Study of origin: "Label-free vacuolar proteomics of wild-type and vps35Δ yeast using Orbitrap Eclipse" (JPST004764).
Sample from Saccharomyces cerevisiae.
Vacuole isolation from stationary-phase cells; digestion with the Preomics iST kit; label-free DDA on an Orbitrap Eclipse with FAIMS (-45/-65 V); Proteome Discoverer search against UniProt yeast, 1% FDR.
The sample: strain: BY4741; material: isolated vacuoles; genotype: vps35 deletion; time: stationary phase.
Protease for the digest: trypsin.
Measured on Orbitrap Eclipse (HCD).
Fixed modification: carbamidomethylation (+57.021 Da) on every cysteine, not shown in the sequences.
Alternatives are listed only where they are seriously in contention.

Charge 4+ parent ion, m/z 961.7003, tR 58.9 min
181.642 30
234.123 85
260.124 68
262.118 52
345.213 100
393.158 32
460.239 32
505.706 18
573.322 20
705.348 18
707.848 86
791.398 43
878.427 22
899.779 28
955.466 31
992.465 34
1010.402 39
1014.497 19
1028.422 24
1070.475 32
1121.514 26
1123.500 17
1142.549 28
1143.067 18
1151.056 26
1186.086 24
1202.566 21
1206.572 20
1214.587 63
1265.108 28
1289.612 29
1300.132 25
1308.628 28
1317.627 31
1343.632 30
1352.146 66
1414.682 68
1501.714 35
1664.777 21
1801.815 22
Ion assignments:
| m/z | ion |
|---|---|
| 234.123 | a2 |
| 262.118 | b2 |
| 345.213 | y3 |
| 393.158 | b3 |
| 460.239 | y4 |
| 573.322 | y5 |
| 707.848 | y13(2+) |
| 791.398 | y7 |
| 878.427 | y8 |
| 992.465 | y9 |
| 1010.402 | b9-H2O |
| 1014.497 | y18(2+) |
| 1028.422 | b9 |
| 1121.514 | y10 |
| 1123.500 | b10-H2O |
| 1142.549 | y21(2+) |
| 1186.086 | y22(2+) |
| 1202.566 | y11-H2O |
| 1214.587 | y23(2+) |
| 1265.108 | y24(2+) |
| 1300.132 | y25-NH3(2+) |
| 1308.628 | y25(2+) |
| 1317.627 | y12 |
| 1343.632 | y26-NH3(2+) |
| 1352.146 | y26(2+) |
| 1414.682 | y13 |
| 1501.714 | y14 |
| 1664.777 | y15 |
| 1801.815 | y16 |
ID: NFMGNSFETISSTGSNAAIIHYSPPVENSSMIDPTK
Confidence: confident, 99%
Modified residues: none | Theoretical neutral mass: 3842.7768 Da | Species: Saccharomyces cerevisiae